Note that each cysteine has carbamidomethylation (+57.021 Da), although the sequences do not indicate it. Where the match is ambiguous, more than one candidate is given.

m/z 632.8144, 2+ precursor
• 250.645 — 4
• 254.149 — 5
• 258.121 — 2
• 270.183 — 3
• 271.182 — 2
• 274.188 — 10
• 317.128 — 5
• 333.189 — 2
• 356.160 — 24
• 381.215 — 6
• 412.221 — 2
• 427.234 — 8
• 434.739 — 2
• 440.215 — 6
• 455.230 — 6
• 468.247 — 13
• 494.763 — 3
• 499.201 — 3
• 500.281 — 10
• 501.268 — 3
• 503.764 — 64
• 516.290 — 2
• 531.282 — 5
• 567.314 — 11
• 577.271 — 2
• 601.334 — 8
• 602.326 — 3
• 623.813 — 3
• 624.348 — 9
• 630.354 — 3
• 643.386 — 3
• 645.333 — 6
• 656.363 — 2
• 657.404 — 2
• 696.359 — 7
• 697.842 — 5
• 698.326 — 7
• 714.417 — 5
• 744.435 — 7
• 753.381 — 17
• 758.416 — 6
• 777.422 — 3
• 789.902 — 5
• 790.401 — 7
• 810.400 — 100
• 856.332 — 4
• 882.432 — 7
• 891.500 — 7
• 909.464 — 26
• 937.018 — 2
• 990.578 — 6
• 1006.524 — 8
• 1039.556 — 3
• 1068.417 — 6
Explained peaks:
y8 810.400
y10(2+) 503.764
y9 909.464
b3 356.160
y7 753.381
y4 468.247
y5 567.314
y10 1006.524
a4 427.234
y6 696.359
y3 381.215
b4 455.230
internal-PVGGE 440.215
internal-PVG 254.149
y10-H2O(2+) 494.763
parent-H2O(2+) 623.813
Best candidate: [Gln->pyro-Glu]-QFPVGGEVSFSK
Confidence: 0.99
Calculated monoisotopic mass: 1263.6136 Da
Explained intensity: 64%
Backbone bonds with an ion: 8 of 11
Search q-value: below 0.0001
From protein: Immunity MXAN-0049 protein domain-containing protein (MXAN_0046, Q1DG94)
Protein positions: 56-67
Taxon: Myxococcus xanthus

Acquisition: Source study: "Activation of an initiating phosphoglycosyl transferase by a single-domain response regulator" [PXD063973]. The sample comes from Myxococcus xanthus DK 1622. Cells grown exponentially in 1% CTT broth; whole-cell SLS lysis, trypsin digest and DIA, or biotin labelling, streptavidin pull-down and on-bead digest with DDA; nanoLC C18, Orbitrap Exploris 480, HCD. Experimental condition: strain: DK1622 background; material: cells. Protease: trypsin. Mass spectrometer Orbitrap Exploris 480, fragmentation HCD.